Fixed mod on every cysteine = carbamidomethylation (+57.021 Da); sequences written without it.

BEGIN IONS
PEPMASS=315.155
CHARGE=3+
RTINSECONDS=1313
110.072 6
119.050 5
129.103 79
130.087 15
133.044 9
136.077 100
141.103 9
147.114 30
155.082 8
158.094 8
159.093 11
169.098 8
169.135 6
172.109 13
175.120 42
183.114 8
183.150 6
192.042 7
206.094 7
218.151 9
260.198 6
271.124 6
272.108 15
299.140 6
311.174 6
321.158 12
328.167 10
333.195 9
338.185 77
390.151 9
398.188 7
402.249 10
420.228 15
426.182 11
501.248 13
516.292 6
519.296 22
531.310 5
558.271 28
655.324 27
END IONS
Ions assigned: 133.04 [a1], 136.08 [Imm-Y], 155.08 [internal-PG], 158.09 [y1-NH3], 175.12 [y1], 271.12 [b2-H2O], 272.11 [b2-NH3], 321.16 [y2-NH3], 328.17 [y5^2], 338.19 [y2], 426.18 [b4-NH3], 501.25 [y3], 558.27 [y4], 655.32 [y5]
Best match: CKPGYYR
Reliability: confident
Could also be: none close
Modified residues: only the fixed ones
Chemical formula: C42H62N12O11S
Share of listed intensity explained: 53%
Bonds covered: 5 of 6
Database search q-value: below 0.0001

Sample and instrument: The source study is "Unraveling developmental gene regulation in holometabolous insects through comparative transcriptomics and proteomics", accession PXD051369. Taxonomy: Bombyx mori. Sample details: material: whole animal; time: egg, freshly laid (white); stage: egg. Proteins were digested with trypsin. Instrument used: Orbitrap Exploris 480. Fragmentation used: HCD.